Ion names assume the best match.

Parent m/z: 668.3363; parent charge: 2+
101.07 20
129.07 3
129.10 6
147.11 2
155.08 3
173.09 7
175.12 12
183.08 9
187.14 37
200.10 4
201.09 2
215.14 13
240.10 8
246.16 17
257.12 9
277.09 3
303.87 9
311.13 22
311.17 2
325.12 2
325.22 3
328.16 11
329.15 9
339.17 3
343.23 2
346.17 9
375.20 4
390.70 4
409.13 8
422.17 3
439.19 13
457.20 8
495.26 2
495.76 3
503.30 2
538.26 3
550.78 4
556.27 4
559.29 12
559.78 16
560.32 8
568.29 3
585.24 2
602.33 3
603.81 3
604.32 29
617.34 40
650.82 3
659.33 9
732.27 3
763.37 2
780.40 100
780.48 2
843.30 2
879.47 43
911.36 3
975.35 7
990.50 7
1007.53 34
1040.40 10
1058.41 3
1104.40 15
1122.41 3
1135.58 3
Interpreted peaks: 101.07 is immonium Q | 173.09 is a2 | 175.12 is y1 | 183.08 is b2-H2O | 200.10 is internal-AQ | 201.09 is b2 | 246.16 is y2 | 257.12 is internal-QQ | 311.13 is b3-H2O | 328.16 is internal-AQQ | 329.15 is b3 | 375.20 is y3 | 390.70 is y7^2 | 439.19 is b4-H2O | 457.20 is b4 | 495.26 is y9-H2O^2 | 495.76 is y9-NH3^2 | 503.30 is y4 | 538.26 is b5-H2O | 556.27 is b5 | 559.29 is y10-H2O^2 | 559.78 is y10-NH3^2 | 560.32 is y5 | 568.29 is y10^2 | 603.81 is y11^2 | 617.34 is y6 | 659.33 is precursor-H2O^2 | 763.37 is y7-NH3 | 780.40 is y7 | 879.47 is y8 | 990.50 is y9-NH3 | 1007.53 is y9 | 1135.58 is y10
Top candidate: EAQQVYGGKEAR (confidence 0.99)
Formula: C56H90N18O20; Calculated monoisotopic mass: 1334.6579 Da; Precursor error: +0.1 ppm; Explained intensity: 68%; Bond coverage: 11 of 11; Species: Homo sapiens; Neutral mass: 1334.658 Da; Stretches of unproven order: none

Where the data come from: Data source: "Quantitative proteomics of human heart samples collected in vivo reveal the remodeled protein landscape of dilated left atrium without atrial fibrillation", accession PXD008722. Sample origin: Homo sapiens. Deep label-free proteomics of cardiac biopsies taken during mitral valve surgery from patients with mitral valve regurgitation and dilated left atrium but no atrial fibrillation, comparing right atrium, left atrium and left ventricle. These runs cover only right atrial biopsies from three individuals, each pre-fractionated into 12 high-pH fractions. Experimental condition: material: right atrium biopsy; clinical group: mitral valve regurgitation; fraction: 8. The peptides result from digestion with trypsin. Data were collected with HCD fragmentation on Q Exactive.